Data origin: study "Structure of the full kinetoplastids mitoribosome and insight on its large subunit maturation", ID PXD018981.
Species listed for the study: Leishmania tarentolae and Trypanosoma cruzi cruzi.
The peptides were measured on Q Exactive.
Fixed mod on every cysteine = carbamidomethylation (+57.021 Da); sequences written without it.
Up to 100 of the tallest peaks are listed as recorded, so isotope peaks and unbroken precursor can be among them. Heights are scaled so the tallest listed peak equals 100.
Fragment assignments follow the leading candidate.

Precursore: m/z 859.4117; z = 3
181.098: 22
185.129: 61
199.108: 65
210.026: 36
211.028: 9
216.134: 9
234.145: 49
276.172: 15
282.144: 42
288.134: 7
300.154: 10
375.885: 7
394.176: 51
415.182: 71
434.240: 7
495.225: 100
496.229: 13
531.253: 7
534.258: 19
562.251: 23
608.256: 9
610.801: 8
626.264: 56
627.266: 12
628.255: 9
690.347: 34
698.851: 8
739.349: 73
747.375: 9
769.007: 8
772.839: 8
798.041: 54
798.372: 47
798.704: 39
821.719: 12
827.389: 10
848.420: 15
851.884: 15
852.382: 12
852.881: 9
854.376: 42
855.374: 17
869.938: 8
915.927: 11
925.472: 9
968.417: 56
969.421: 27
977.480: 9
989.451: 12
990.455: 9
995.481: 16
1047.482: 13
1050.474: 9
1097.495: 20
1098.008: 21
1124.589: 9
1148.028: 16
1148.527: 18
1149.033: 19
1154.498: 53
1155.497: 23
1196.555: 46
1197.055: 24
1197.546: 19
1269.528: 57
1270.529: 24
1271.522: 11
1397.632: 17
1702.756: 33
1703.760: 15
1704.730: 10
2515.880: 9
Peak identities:
y2 234.145
y3 394.176
y4 495.225
y5 626.264
y6 739.349
y7 854.376
y8 968.417
y9 1154.498
y10 1269.528
y11 1397.632
y18++ 1097.495
y19++ 1148.028
y20++ 1196.555
y20+++ 798.041
y21+++ 821.719
b2 185.129
y2-H2O 216.134
y5-H2O 608.256
int. PT-H2O 181.098
int. PT 199.108
int. FK 276.172
y4 isotope 496.229
y5 isotope 627.266
y20+++ isotope 798.372
y20+++ 2nd isotope 798.704
y7 isotope 855.374
y8 isotope 969.421
y18++ isotope 1098.008
y19++ isotope 1148.527
y19++ 2nd isotope 1149.033
y9 isotope 1155.497
y20++ isotope 1197.055
y20++ 2nd isotope 1197.546
y10 isotope 1270.529
y10 2nd isotope 1271.522
Putative peptide: LAPTSDFKATFKDWNDLMTCSK [firm]
Modified residues: only the fixed ones; Formula: C114H174N28O36S2; Calculated monoisotopic mass: 2575.2087 Da; Precursor error: +1.8 ppm; Share of listed intensity explained: 68%; Neutral mass: 2575.213 Da; Order not fixed by the main ion series: S5-F11, S21-K22